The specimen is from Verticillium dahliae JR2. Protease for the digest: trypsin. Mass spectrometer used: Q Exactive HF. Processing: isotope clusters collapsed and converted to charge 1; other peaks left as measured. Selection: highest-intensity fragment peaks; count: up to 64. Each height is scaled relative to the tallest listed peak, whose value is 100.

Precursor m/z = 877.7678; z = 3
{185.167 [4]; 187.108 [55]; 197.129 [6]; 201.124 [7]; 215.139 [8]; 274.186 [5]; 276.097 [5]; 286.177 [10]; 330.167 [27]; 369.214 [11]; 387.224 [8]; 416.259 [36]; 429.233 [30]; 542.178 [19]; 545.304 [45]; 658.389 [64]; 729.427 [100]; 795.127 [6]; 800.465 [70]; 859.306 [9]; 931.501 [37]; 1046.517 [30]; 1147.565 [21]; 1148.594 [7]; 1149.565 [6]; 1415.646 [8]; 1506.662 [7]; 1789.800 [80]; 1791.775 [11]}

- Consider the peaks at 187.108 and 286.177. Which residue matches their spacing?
  The gap amounts to 99.069; the matching residue is valine (V) at residue mass 99.068.

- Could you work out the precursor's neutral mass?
  Computed: 2630.282 Da. Method: (m/z − 1.00728) × 3.

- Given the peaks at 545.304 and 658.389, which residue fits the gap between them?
  Spacing 113.085 -> leucine or isoleucine (L/I), residue mass 113.084.

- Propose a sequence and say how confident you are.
  - SVVTLDVKPWDDETDMAALEAAVR (confident)

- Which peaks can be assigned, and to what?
  b2 187.108
int(TL-H2O) 197.129
int(VT) 201.124
int(TL) 215.139
y2 274.186
b3 286.177
int(TLD) 330.167
b4-H2O 369.214
b4 387.224
y4 416.259
int(VTLD) 429.233
y5 545.304
y6 658.389
y7 729.427
y8 800.465
y9 931.501
y10 1046.517
y11 1147.565
y14 1506.662
y16 1789.800